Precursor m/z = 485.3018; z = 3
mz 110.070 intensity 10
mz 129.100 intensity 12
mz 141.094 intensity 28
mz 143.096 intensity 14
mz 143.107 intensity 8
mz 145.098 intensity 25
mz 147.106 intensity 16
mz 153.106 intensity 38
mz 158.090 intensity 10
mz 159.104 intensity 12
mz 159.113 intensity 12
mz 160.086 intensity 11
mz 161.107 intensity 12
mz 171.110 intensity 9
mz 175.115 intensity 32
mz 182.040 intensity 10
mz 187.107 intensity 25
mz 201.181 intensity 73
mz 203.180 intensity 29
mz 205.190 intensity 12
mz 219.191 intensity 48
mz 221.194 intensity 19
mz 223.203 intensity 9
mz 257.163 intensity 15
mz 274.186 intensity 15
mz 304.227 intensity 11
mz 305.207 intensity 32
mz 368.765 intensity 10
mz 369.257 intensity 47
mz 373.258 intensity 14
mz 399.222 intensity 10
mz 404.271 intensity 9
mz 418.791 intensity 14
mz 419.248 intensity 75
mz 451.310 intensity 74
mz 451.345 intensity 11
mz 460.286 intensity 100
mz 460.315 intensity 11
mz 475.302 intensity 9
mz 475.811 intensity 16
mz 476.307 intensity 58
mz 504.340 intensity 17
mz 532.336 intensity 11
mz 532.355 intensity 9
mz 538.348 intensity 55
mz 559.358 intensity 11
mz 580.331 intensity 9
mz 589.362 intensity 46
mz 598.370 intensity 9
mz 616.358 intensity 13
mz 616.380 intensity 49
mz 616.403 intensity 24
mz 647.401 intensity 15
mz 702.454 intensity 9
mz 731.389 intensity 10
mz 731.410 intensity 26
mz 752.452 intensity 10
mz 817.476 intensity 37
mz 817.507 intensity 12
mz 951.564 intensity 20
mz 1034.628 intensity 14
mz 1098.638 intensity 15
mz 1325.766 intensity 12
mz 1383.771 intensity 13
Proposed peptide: (+304.21)-NLGLDVSK(+304.21) (prob. 99%)
Formula: C50[13C]14H112N16[15N]2O19; Theoretical neutral mass: 1452.8762 Da; Mass error: +5.1 ppm; Explained intensity: 24%; Backbone bonds with an ion: 7 of 7
Fragment annotation:
mz 110.070 intensity 10 "unknown"
mz 129.100 intensity 12 "unknown"
mz 141.094 intensity 28 "unknown"
mz 143.096 intensity 14 "unknown"
mz 143.107 intensity 8 "unknown"
mz 145.098 intensity 25 "unknown"
mz 147.106 intensity 16 "unknown"
mz 153.106 intensity 38 "unknown"
mz 158.090 intensity 10 "unknown"
mz 159.104 intensity 12 "unknown"
mz 159.113 intensity 12 "unknown"
mz 160.086 intensity 11 "unknown"
mz 161.107 intensity 12 "unknown"
mz 171.110 intensity 9 "unknown"
mz 175.115 intensity 32 "unknown"
mz 182.040 intensity 10 "unknown"
mz 187.107 intensity 25 "unknown"
mz 201.181 intensity 73 "unknown"
mz 203.180 intensity 29 "unknown"
mz 205.190 intensity 12 "unknown"
mz 219.191 intensity 48 "unknown"
mz 221.194 intensity 19 "unknown"
mz 223.203 intensity 9 "unknown"
mz 257.163 intensity 15 "unknown"
mz 274.186 intensity 15 "unknown"
mz 304.227 intensity 11 "unknown"
mz 305.207 intensity 32 "unknown"
mz 368.765 intensity 10 "unknown"
mz 369.257 intensity 47 "unknown"
mz 373.258 intensity 14 "unknown"
mz 399.222 intensity 10 "internal LGLD"
mz 404.271 intensity 9 "unknown"
mz 418.791 intensity 14 "unknown"
mz 419.248 intensity 75 "b1"
mz 451.310 intensity 74 "y1"
mz 451.345 intensity 11 "unknown"
mz 460.286 intensity 100 "unknown"
mz 460.315 intensity 11 "unknown"
mz 475.302 intensity 9 "unknown"
mz 475.811 intensity 16 "unknown"
mz 476.307 intensity 58 "unknown"
mz 504.340 intensity 17 "a2"
mz 532.336 intensity 11 "b2"
mz 532.355 intensity 9 "unknown"
mz 538.348 intensity 55 "y2"
mz 559.358 intensity 11 "unknown"
mz 580.331 intensity 9 "unknown"
mz 589.362 intensity 46 "b3"
mz 598.370 intensity 9 "unknown"
mz 616.358 intensity 13 "unknown"
mz 616.380 intensity 49 "unknown"
mz 616.403 intensity 24 "unknown"
mz 647.401 intensity 15 "unknown"
mz 702.454 intensity 9 "b4"
mz 731.389 intensity 10 "unknown"
mz 731.410 intensity 26 "unknown"
mz 752.452 intensity 10 "y4"
mz 817.476 intensity 37 "b5"
mz 817.507 intensity 12 "unknown"
mz 951.564 intensity 20 "unknown"
mz 1034.628 intensity 14 "unknown"
mz 1098.638 intensity 15 "unknown"
mz 1325.766 intensity 12 "unknown"
mz 1383.771 intensity 13 "unknown"
Probably co-isolated: (+304.21)-K(+304.21)VDM(+15.99)LDGVSVVR (4+), giving y2 274.186, y3 373.258, y4 460.286, y5 559.358, y6 616.380, b4 1098.638, b7 1383.771

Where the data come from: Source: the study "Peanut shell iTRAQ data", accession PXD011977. The sample material stems from Arachis hypogaea. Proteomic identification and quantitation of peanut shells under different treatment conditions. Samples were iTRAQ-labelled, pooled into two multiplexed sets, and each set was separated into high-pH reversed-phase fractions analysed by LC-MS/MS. Sample details: run type: fraction series; material: shell; extract: high-pH reversed-phase peptide fraction; itraq channels: mixed treatment conditions. Proteins were digested with trypsin. Acquisition instrument: TripleTOF 5600.